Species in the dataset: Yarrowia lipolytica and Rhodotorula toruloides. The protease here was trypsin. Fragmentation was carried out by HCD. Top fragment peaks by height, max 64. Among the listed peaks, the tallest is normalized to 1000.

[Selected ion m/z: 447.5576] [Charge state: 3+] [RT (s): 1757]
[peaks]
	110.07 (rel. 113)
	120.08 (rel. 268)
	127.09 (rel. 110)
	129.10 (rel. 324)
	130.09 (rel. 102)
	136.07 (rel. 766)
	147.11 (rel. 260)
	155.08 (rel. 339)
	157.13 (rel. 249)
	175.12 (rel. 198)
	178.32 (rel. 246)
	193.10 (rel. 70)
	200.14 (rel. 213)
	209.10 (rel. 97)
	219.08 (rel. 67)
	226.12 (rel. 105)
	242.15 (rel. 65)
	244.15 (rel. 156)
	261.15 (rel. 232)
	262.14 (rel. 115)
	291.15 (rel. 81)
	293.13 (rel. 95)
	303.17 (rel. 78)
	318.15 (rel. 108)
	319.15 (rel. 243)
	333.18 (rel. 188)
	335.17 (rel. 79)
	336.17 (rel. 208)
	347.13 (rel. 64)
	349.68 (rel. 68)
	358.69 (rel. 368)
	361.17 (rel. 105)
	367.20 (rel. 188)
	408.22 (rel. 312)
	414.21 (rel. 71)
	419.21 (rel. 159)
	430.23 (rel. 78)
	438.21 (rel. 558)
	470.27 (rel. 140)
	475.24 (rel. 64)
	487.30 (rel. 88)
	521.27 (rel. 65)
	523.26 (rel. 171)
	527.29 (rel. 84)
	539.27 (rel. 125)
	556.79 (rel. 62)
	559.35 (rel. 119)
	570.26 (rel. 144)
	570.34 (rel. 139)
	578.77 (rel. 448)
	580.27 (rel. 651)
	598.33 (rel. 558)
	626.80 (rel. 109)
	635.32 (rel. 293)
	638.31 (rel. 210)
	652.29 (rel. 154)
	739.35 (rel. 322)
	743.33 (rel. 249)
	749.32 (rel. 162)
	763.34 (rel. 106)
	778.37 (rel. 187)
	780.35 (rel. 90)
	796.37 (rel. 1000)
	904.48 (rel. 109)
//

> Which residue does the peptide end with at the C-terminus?
Lysine, written K.

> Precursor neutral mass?
Mass (neutral) 1339.651 Da, computed as (m/z − 1.00728) × 3.

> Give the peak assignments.
y1 (147.11); y2 (261.15); y3 (408.22); y4 (523.26); y5 (580.27); y6 (743.33); y9++ (578.77); y10++ (635.32); b4 (470.27); b5 (598.33); y1-H2O (129.10); y1-NH3 (130.09); y9-NH3++ (570.26); y10-NH3++ (626.80); b5-NH3++ (291.15); a2 (157.13); int. REQ (414.21); int. LREQ (527.29); imm(F) (120.08); imm(Y) (136.07)

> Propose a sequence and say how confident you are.
1. ALREQYGDFNK (confidence 99%)

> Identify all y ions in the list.
y1, y2, y3, y4, y5, y6, y9 and y10.

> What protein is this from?
BY PROTMAP: gi|472583837|gb|EMS21461.1| exportin-1 [Rhodosporidium toruloides NP11] gi|647402254|emb|CDR48536.1| RHTO0S18e02212g1_1 [Rhodosporidium toruloides] (FGENESH: predicted gene_4.45, A0A0K3CC03, Rhodotorula toruloides), residues 1012 to 1022; number of other genes with the same peptide: 2.